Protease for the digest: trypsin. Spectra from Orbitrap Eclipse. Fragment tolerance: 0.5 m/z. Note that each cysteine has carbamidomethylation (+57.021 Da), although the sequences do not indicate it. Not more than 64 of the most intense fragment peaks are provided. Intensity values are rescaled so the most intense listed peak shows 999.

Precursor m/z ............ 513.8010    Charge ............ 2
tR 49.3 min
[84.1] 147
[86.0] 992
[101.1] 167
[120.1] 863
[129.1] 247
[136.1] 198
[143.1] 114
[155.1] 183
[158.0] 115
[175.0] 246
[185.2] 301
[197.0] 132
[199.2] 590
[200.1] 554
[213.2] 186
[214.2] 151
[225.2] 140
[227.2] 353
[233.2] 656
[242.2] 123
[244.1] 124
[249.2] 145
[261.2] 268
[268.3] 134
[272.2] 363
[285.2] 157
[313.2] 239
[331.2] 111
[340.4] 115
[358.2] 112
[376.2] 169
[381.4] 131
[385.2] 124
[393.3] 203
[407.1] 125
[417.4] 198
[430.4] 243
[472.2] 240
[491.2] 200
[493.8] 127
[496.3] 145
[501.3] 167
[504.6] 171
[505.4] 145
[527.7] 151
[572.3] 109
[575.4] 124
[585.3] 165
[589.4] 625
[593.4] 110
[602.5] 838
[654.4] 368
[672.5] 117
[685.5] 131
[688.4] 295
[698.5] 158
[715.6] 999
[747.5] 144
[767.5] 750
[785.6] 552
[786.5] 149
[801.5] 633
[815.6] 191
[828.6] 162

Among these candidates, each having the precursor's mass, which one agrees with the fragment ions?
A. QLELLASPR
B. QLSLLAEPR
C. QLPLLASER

Option: B; peptide: QLSLLAEPR. Totals of matched b and y ions: 6 for A, 8 for B and 6 for C.

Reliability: 98%
Interpreted peaks:
86.0,imm L/I
101.1,a1
175.0,y1
225.2,b2-NH3
242.2,b2
272.2,y2
393.3,y7^2+
472.2,y4
585.3,y5
698.5,y6
785.6,y7
786.5,y7 M+1